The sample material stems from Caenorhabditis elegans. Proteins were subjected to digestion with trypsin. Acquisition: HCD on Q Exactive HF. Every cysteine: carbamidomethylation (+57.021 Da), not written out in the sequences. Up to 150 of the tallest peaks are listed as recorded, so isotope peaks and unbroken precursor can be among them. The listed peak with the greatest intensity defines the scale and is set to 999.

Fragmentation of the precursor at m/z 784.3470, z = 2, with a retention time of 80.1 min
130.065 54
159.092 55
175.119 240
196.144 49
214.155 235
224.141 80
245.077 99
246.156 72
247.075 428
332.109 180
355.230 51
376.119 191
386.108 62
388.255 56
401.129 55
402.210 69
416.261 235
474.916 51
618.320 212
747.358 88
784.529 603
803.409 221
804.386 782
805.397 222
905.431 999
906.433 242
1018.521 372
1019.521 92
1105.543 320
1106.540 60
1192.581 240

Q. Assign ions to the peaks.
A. 905.43: y8+, 804.39: y7+, 247.08: b2+, 1018.52: y9+, 1105.54: y10+, 906.43: y8+ M+1, 1192.58: y11+, 175.12: y1+, 416.26: y3+, 618.32: y5+, 376.12: b3+, 332.11: int DES, 245.08: int DE, 1019.52: y9+ M+1, 747.36: y6+, 1106.54: y10+ M+1

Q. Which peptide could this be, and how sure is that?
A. MDESSLTGESDQIR 99%

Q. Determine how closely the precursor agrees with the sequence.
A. Calculation gives m/z 784.3489, hence an error of -2.4 ppm.

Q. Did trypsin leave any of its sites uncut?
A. Missed cleavages: none.

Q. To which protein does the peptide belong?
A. Calcium-transporting ATPase (mca-3, O76832), residues 208 to 221.

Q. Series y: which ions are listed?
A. y1, y3, y5, y6, y7, y8, y9, y10 and y11.